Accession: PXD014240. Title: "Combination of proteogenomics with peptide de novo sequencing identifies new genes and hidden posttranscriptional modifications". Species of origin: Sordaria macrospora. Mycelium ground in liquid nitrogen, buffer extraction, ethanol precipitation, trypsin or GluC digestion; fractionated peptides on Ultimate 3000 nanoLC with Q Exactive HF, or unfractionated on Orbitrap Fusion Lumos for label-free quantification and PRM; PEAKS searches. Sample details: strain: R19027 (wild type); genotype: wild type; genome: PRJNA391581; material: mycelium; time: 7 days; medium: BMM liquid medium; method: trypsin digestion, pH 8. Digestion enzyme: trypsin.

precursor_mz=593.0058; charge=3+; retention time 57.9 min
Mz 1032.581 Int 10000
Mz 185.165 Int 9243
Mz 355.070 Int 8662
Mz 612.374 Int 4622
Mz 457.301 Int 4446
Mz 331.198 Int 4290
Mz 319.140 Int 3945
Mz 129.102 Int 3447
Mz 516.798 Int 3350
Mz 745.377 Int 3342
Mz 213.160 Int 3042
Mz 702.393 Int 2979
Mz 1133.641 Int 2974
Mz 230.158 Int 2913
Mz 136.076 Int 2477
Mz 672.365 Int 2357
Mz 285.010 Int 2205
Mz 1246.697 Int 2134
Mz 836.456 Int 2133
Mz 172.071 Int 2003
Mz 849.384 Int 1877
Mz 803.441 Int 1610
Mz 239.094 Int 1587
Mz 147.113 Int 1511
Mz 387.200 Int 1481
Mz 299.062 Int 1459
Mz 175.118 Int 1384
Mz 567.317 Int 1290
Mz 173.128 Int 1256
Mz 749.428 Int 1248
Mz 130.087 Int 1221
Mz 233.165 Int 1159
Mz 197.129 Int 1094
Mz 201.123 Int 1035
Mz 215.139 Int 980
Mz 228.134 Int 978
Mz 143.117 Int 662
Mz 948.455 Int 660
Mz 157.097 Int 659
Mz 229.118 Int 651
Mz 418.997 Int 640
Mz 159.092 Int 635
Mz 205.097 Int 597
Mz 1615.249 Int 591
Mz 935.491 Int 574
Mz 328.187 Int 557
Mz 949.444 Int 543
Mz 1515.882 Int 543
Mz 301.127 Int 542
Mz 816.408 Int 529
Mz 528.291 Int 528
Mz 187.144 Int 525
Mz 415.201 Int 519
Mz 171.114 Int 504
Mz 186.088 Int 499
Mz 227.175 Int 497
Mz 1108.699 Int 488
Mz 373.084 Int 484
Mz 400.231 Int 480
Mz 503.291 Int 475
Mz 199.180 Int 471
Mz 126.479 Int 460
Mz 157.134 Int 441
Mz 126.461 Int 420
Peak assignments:
y1 147.113
y3 331.198
y6 612.374
y7 749.428
y8 836.456
y10 1032.581
y10(2+) 516.798
y11 1133.641
y11(2+) 567.317
y12 1246.697
b2 213.160
y1-H2O 129.102
y1-NH3 130.087
y3-H2O(2+) 157.097
a2 185.165
internal-NG 172.071
internal-LT-CO 187.144
internal-PV 197.129
internal-GF 205.097
internal-LT 215.139
internal-LN 228.134
internal-NGF 319.140
Best hit: VLNGFLTPVSHPALPSK, very strong, 99%
Chemical formula: C83H133N21O22
Matched intensity: 52%
Bonds covered: 9 of 16
Protein match: Pentafunctional AROM polypeptide (SMACR_02366, A0A8S8ZL03)
Residues: 1239-1255
Measured neutral mass: 1775.996 Da
Residues the ladder does not order: V1-L2, N3-F5, P8-V9, P12-L14, P15-S16